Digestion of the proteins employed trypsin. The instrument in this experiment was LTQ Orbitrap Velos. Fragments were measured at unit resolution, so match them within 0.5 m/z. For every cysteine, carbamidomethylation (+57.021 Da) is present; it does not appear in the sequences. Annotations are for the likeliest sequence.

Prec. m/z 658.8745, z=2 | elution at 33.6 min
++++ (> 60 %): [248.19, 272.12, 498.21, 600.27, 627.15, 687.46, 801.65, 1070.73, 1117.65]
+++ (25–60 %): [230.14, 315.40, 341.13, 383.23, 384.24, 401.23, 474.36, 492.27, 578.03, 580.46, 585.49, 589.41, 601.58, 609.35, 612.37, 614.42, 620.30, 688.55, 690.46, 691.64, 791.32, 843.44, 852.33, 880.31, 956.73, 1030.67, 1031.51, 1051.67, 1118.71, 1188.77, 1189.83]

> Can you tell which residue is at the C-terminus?
Lysine, written K.

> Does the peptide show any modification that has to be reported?
None to report.

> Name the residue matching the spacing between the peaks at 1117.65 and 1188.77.
Gap 71.12: alanine (A), residue mass 71.04.

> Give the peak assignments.
248.19 (y2) | 474.36 (y4) | 609.35 (b7-H2O) | 690.46 (y6) | 843.44 (b9) | 1030.67 (y10) | 1117.65 (y11) | 1118.71 (y11 isotope) | 1188.77 (y12)

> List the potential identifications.
KASGPSVSELITK
Certainty: very strong
Other possibilities: none in contention